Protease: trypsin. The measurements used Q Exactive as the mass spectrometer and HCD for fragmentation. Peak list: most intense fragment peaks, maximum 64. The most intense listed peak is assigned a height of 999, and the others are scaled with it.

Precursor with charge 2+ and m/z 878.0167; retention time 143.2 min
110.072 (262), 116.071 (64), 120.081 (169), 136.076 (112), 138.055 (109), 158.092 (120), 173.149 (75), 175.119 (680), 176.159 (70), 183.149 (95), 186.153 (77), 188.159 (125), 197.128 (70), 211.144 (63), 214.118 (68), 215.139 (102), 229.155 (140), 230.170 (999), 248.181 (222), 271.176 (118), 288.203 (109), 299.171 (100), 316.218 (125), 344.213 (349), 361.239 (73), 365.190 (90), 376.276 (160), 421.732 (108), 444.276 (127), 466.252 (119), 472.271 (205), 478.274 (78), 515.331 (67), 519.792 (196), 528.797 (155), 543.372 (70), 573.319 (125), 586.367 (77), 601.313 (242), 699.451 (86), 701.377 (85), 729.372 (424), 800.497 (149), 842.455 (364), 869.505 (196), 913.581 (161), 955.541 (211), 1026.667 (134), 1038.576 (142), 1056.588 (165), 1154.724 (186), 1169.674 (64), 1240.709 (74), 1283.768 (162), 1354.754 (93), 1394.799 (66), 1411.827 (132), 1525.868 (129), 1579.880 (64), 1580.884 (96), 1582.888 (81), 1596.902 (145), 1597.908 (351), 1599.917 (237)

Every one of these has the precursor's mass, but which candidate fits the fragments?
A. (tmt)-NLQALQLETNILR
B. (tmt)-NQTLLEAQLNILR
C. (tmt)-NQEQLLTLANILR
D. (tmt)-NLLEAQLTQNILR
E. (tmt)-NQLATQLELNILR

C
Per candidate, the matched b and y ions number 7 for A, 10 for B, 21 for C, 7 for D and 9 for E.

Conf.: 0.99
Annotated peaks: y1-NH3 (158.092) | y1 (175.119) | internal LT-H2O (197.128) | internal LT (215.139) | cleaved tag (230.170) | y2-NH3 (271.176) | y2 (288.203) | internal LAN (299.171) | a1 (316.218) | b1 (344.213) | a2 (444.276) | b2 (472.271) | y4 (515.331) | a3 (573.319) | y5 (586.367) | b3 (601.313) | y6 (699.451) | a4 (701.377) | b4 (729.372) | y7 (800.497) | b5 (842.455) | parent-NH3++ (869.505) | y8 (913.581) | b6 (955.541) | y9 (1026.667) | b7-H2O (1038.576) | b7 (1056.588) | y10 (1154.724) | b8 (1169.674) | b9 (1240.709) | y11 (1283.768) | b10 (1354.754) | y12-NH3 (1394.799) | y12 (1411.827)